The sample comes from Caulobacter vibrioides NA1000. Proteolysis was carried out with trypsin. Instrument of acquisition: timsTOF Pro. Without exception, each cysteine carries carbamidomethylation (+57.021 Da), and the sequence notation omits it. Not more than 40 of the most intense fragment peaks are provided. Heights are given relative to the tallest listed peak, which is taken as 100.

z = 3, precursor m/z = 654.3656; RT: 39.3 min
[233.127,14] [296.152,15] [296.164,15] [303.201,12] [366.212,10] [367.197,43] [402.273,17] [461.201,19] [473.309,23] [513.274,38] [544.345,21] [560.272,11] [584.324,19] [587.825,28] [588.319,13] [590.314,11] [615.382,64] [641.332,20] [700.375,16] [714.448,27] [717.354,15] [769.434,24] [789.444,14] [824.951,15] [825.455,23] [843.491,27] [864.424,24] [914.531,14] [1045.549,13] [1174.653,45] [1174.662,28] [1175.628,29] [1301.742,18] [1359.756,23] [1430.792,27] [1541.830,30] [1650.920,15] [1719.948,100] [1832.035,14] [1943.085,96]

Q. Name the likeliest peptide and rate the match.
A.
#1 QIAAFAGKPYAEVAAAVVGK [99%]

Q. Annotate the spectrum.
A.
| m/z | ion |
|---|---|
| 303.20 | y3 |
| 402.27 | y4 |
| 473.31 | y5 |
| 544.35 | y6 |
| 615.38 | y7 |
| 714.45 | y8 |
| 843.49 | y9 |
| 914.53 | y10 |
| 1174.65 | y12 |
| 587.83 | y12++ |
| 1359.76 | y14 |
| 1430.79 | y15 |
| 789.44 | y16++ |
| 824.95 | y17++ |
| 1719.95 | y18 |
| 296.16 | b3-NH3 |
| 366.21 | b4-H2O |
| 367.20 | b4-NH3 |
| 513.27 | b5-H2O |
| 584.32 | b6-H2O |
| 641.33 | b7-H2O |
| 769.43 | b8-H2O |
| 700.38 | b14-H2O++ |
| 1541.83 | b16-H2O |
| 461.20 | PYAE internal |
| 560.27 | PYAEV internal |
| 825.46 | y17++ iso1 |

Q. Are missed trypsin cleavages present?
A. Zero.

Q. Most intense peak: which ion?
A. mz=1719.948; ion=y18; description=the last 18 residues (AAFAGKPYAEVAAAVVGK), charge 1+

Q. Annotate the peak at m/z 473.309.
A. The peak at m/z 473.309 is y5: the last 5 residues (AVVGK), charge 1+.